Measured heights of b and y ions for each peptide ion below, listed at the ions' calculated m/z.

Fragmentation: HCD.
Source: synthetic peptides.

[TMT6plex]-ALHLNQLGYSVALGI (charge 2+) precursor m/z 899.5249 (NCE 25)
189.1234 ... 1 [y2+]
302.2074 ... 2 [y3+]
373.2445 ... 2 [y4+]
510.3136 ... 5 [b7++]
538.8243 ... 7 [b8++]
551.3503 ... 2 [b3+]
559.3450 ... 1 [y6+]
620.3560 ... 16 [b9++]
663.8720 ... 23 [b10++]
713.4062 ... 19 [b11++]
748.9248 ... 100 [b12++]
749.4248 ... 49 [y14++]
805.4668 ... 26 [b13++]
833.9775 ... 18 [b14++]
906.5359 ... 3 [b6+]
1019.6199 ... 5 [b7+]
1076.6414 ... 1 [b8+]
1239.7047 ... 3 [b9+]
1496.8423 ... 1 [b12+]

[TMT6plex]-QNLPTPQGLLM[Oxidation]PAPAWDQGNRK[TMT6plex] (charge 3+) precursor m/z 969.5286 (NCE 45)
358.2288 ... 45 [b1+]
376.2757 ... 34 [y1+]
416.2535 ... 13 [y5++]
472.2717 ... 100 [b2+]
532.3768 ... 3 [y2+]
585.3558 ... 89 [b3+]
650.8516 ... 8 [y9++]
682.4086 ... 10 [b4+]
703.4412 ... 4 [y4+]
734.8965 ... 3 [y11++]
783.4562 ... 65 [b5+]
831.4998 ... 33 [y5+]
946.5267 ... 4 [y6+]
1008.5676 ... 8 [b7+]
1065.5890 ... 15 [b8+]
1132.6061 ... 4 [y7+]
1178.6731 ... 6 [b9+]
1203.6432 ... 3 [y8+]
1300.6959 ... 20 [y9+]
1371.7330 ... 5 [y10+]
1468.7858 ... 13 [y11+]

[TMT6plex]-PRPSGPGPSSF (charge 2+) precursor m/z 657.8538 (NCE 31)
166.0863 ... 18 [y1+]
253.1183 ... 25 [y2+]
340.1503 ... 2 [y3+]
362.7188 ... 5 [b5++]
411.2452 ... 12 [b6++]
437.2031 ... 22 [y4+]
439.7559 ... 22 [b7++]
483.3241 ... 14 [b2+]
488.2823 ... 21 [b8++]
494.2245 ... 5 [y5+]
531.7983 ... 89 [b9++]
575.3143 ... 100 [b10++]
591.2773 ... 25 [y6+]
648.2988 ... 16 [y7+]
667.4089 ... 11 [b4+]
724.4304 ... 35 [b5+]
821.4831 ... 4 [b6+]
832.3835 ... 18 [y9+]
878.5046 ... 59 [b7+]
988.4847 ... 6 [y10+]
1062.5894 ... 25 [b9+]
1149.6213 ... 5 [b10+]

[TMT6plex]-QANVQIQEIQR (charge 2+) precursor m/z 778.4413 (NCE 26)
175.1190 ... 18 [y1+]
358.2288 ... 35 [b1+]
416.2616 ... 23 [y3+]
429.2659 ... 15 [b2+]
543.3088 ... 17 [b3+]
642.3773 ... 25 [b4+]
673.3628 ... 15 [y5+]
770.4358 ... 100 [b5+]
786.4468 ... 14 [y6+]
883.5199 ... 24 [b6+]
914.5054 ... 16 [y7+]
1011.5784 ... 10 [b7+]
1127.6167 ... 21 [y9+]
1140.6211 ... 39 [b8+]
1198.6538 ... 55 [y10+]
1253.7051 ... 19 [b9+]
1381.7637 ... 20 [b10+]

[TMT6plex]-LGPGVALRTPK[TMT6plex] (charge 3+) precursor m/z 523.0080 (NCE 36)
237.1679 ... 18 [y2++]
287.6917 ... 4 [y3++]
343.2543 ... 36 [b1+]
365.7423 ... 3 [y4++]
376.2757 ... 28 [y1+]
400.2757 ... 23 [b2+]
422.2843 ... 3 [y5++]
457.8029 ... 4 [y6++]
473.3285 ... 98 [y2+]
497.3285 ... 41 [b3+]
507.3371 ... 2 [y7++]
535.8478 ... 3 [y8++]
547.8478 ... 10 [b9++]
554.3500 ... 37 [b4+]
574.3762 ... 43 [y3+]
584.3742 ... 32 [y9++]
596.3742 ... 3 [b10++]
612.8849 ... 100 [y10++]
653.4184 ... 50 [b5+]
724.4555 ... 57 [b6+]
730.4773 ... 2 [y4+]
837.5396 ... 13 [b7+]
843.5613 ... 2 [y5+]
914.5984 ... 4 [y6+]
1167.7411 ... 2 [y9+]
1224.7626 ... 3 [y10+]

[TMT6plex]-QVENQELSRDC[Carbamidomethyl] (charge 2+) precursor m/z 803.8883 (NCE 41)
179.0485 ... 13 [y1+]
294.0754 ... 23 [y2+]
358.2288 ... 100 [b1+]
450.1765 ... 9 [y3+]
454.2005 ... 2 [y7++]
457.2972 ... 45 [b2+]
537.2086 ... 16 [y4+]
586.3398 ... 45 [b3+]
650.2927 ... 29 [y5+]
657.3542 ... 7 [b9++]
700.3827 ... 31 [b4+]
714.8677 ... 12 [b10++]
779.3352 ... 8 [y6+]
828.4413 ... 28 [b5+]
907.3938 ... 8 [y7+]
957.4839 ... 38 [b6+]
1021.4367 ... 25 [y8+]
1070.5680 ... 8 [b7+]
1150.4794 ... 15 [y9+]
1157.6000 ... 5 [b8+]
1249.5477 ... 22 [y10+]

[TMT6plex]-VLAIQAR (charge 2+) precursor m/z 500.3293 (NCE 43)
175.1190 ... 60 [y1+]
246.1561 ... 8 [y2+]
329.2386 ... 35 [b1+]
374.2146 ... 6 [y3+]
442.3227 ... 39 [b2+]
487.2987 ... 7 [y4+]
513.3598 ... 100 [b3+]
558.3358 ... 11 [y5+]
626.4438 ... 30 [b4+]
671.4199 ... 25 [y6+]
754.5024 ... 8 [b5+]

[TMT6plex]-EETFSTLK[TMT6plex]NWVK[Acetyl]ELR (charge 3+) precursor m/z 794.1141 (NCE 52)
175.1190 ... 100 [y1+]
288.2030 ... 66 [y2+]
359.2128 ... 69 [b1+]
417.2456 ... 8 [y3+]
488.2554 ... 64 [b2+]
587.3511 ... 12 [y4+]
589.3031 ... 55 [b3+]
686.4196 ... 11 [y5+]
736.3715 ... 19 [b4+]
823.4035 ... 18 [b5+]
872.4988 ... 14 [y6+]
924.4512 ... 12 [b6+]
986.5418 ... 9 [y7+]

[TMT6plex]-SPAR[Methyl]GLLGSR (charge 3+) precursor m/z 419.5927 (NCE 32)
175.1190 ... 82 [y1+]
216.6319 ... 4 [y4++]
262.1510 ... 5 [y2+]
317.2022 ... 55 [b1+]
319.1725 ... 55 [y3+]
328.2081 ... 29 [b4++]
356.7188 ... 12 [b5++]
413.2608 ... 36 [b6++]
414.2550 ... 46 [b2+]
422.2616 ... 5 [y8++]
432.2565 ... 86 [y4+]
469.8029 ... 36 [b7++]
470.7880 ... 53 [y9++]
485.2921 ... 69 [b3+]
498.3136 ... 94 [b8++]
541.8296 ... 89 [b9++]
545.3406 ... 29 [y5+]
602.3621 ... 100 [y6+]

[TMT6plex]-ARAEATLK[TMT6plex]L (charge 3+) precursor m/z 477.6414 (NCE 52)
132.1019 ... 18 [y1+]
229.1579 ... 86 [b2++]
301.2073 ... 95 [b1+]
329.1977 ... 77 [b4++]
364.7163 ... 25 [b5++]
415.2401 ... 11 [b6++]
457.3084 ... 25 [b2+]
489.3598 ... 100 [y2+]
528.3455 ... 16 [b3+]
602.4438 ... 20 [y3+]
657.3881 ... 59 [b4+]
728.4252 ... 23 [b5+]
829.4730 ... 25 [b6+]
942.5570 ... 18 [b7+]

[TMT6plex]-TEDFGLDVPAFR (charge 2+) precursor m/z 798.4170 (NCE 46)
175.1190 ... 74 [y1+]
322.1874 ... 13 [y2+]
331.2179 ... 21 [b1+]
393.2245 ... 5 [y3+]
460.2605 ... 20 [b2+]
490.2773 ... 41 [y4+]
575.2874 ... 88 [b3+]
589.3456 ... 100 [y5+]
704.3726 ... 4 [y6+]
722.3558 ... 16 [b4+]
779.3773 ... 47 [b5+]
874.4781 ... 5 [y8+]
892.4614 ... 9 [b6+]
1007.4883 ... 52 [b7+]
1021.5466 ... 13 [y9+]
1106.5568 ... 2 [b8+]
1136.5735 ... 2 [y10+]

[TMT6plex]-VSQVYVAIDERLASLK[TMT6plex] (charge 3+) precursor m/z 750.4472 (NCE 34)
329.2386 ... 9 [b1+]
376.2757 ... 11 [y1+]
416.2707 ... 2 [b2+]
458.8107 ... 10 [y6++]
489.3598 ... 3 [y2+]
523.3320 ... 100 [y7++]
544.3292 ... 3 [b3+]
576.3918 ... 6 [y3+]
580.8455 ... 2 [y8++]
643.3976 ... 7 [b4+]
647.4290 ... 6 [y4+]
672.9061 ... 1 [y10++]
722.4402 ... 6 [y11++]
745.4142 ... 10 [b11++]
801.9563 ... 1 [b12++]
803.9719 ... 5 [y12++]
806.4610 ... 6 [b5+]
853.5061 ... 5 [y13++]
880.9908 ... 1 [b14++]
905.5294 ... 5 [b6+]
917.5354 ... 3 [y14++]
937.5329 ... 3 [b15++]
961.0515 ... 13 [y15++]
976.5665 ... 5 [b7+]
1089.6505 ... 2 [b8+]
1204.6775 ... 14 [b9+]

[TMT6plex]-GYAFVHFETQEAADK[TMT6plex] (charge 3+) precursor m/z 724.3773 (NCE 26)
376.2757 ... 37 [y1+]
445.7427 ... 1 [y6++]
450.2550 ... 1 [b2+]
452.7476 ... 89 [b6++]
491.3027 ... 34 [y2+]
496.2665 ... 3 [y7++]
521.2921 ... 3 [b3+]
526.2818 ... 42 [b7++]
562.3398 ... 58 [y3+]
590.8030 ... 95 [b8++]
633.3769 ... 72 [y4+]
641.3269 ... 45 [b9++]
668.3605 ... 19 [b4+]
702.8515 ... 24 [y10++]
705.3562 ... 50 [b10++]
752.3857 ... 2 [y11++]
762.4195 ... 57 [y5+]
767.4290 ... 60 [b5+]
769.8775 ... 100 [b11++]
805.3961 ... 64 [b12++]
840.9146 ... 28 [b13++]
890.4781 ... 25 [y6+]
898.4281 ... 21 [b14++]
904.4879 ... 19 [b6+]
991.5258 ... 40 [y7+]
1051.5563 ... 3 [b7+]
1120.5684 ... 25 [y8+]
1180.5989 ... 4 [b8+]
1267.6367 ... 20 [y9+]
1281.6465 ... 2 [b9+]